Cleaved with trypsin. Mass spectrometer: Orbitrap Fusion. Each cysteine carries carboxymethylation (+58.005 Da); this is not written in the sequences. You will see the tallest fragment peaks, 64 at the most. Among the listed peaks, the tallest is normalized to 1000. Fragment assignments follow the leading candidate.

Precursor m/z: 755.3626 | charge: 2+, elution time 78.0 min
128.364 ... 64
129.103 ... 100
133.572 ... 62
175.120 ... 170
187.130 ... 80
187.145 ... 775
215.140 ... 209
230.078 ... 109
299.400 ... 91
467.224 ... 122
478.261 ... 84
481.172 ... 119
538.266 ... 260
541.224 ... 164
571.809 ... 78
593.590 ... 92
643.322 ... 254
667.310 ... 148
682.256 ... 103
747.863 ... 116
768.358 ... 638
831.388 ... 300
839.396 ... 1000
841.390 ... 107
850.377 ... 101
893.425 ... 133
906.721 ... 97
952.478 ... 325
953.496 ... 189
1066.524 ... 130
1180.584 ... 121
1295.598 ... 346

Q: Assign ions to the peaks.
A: 839.40 y7, 187.15 a2, 768.36 y6, 1295.60 y11, 952.48 y8, 538.27 y4, 215.14 b2, 175.12 y1, 541.22 b5-NH3, 667.31 y5, 1066.52 y9, 467.22 y3, 230.08 DN internal

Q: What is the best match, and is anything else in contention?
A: TLDNNLATEAYER
Probability correct: 99%

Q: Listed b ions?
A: b2.